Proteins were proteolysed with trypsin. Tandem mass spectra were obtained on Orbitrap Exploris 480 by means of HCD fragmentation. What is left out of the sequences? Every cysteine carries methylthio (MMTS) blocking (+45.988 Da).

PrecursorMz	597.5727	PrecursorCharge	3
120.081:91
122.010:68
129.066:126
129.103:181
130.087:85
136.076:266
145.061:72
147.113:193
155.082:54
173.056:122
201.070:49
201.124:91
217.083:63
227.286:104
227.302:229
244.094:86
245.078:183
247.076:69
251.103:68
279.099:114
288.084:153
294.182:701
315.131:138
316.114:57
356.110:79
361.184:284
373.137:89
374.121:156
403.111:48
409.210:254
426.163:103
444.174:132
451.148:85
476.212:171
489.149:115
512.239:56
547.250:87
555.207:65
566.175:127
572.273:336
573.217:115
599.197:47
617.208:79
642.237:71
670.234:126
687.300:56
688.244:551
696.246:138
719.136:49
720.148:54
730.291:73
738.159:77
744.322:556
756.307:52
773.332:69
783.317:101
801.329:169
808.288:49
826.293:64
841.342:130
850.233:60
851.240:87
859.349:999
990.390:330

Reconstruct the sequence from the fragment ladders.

The precursor ion at m/z 597.5727 carries charge 3+, so its neutral mass is 1789.696 Da.

y ions read from the C-terminal end; the starting point is water plus a proton (19.018):
y1 147.113: +128.095 = K
y2 294.182: +147.069 = F
y3 409.210: +115.028 = D
y4 572.273: +163.063 = Y
y5 687.300: +115.027 = D
y6 744.322: +57.022 = G
y7 859.349: +115.027 = D
y8 990.390: +131.041 = M
Gap between the last y ion and the whole peptide (MH+): 800.31 = an open gap

For the b series, read from the N-terminus and start from a proton (1.007):
b ion 129.066: +128.059 = a gap consistent with Q, or A + G
b ion 315.131: +186.065 = a gap consistent with W, or A + D, or E + G
b ion 444.174: +129.043 = E
b ion 573.217: +129.043 = E
b ion 688.244: +115.027 = D
b ion 801.329: +113.085 = L/I

Partial sequence: [gap 128.059][gap 186.065]EEDLMDGDYDFK. Read L as L or I.

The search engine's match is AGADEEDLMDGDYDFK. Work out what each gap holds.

The gap of 128.059 is AG, calculated 128.059.
The gap of 186.065 is AD, calculated 186.064.
The peptide's calculated mass is 1789.699 Da.

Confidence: almost certain, 99%
Labelled peaks: 120.081: imm(F), 129.066: b2+, 129.103: y1-H2O+, 130.087: y1-NH3+, 136.076: imm(Y), 145.061: internal DG-CO, 147.113: y1+, 173.056: internal DG, 217.083: internal DE-CO, 244.094: internal GAD, 245.078: internal DE, 247.076: internal MD, 251.103: internal DY-CO, 279.099: internal DY, 288.084: internal DGD, 294.182: y2+, 315.131: b4+, 316.114: internal ADE, 356.110: internal DEE-H2O, 373.137: internal GADE, 374.121: internal DEE, 409.210: y3+, 426.163: b5-H2O+, 444.174: b5+, 451.148: internal DGDY, 489.149: internal DEED, 555.207: b6-H2O+, 572.273: y4+, 573.217: b6+, 670.234: b7-H2O+, 687.300: y5+, 688.244: b7+, 730.291: y12-NH3++, 744.322: y6+, 773.332: a8+, 783.317: b8-H2O+, 801.329: b8+, 841.342: y7-H2O+, 859.349: y7+, 990.390: y8+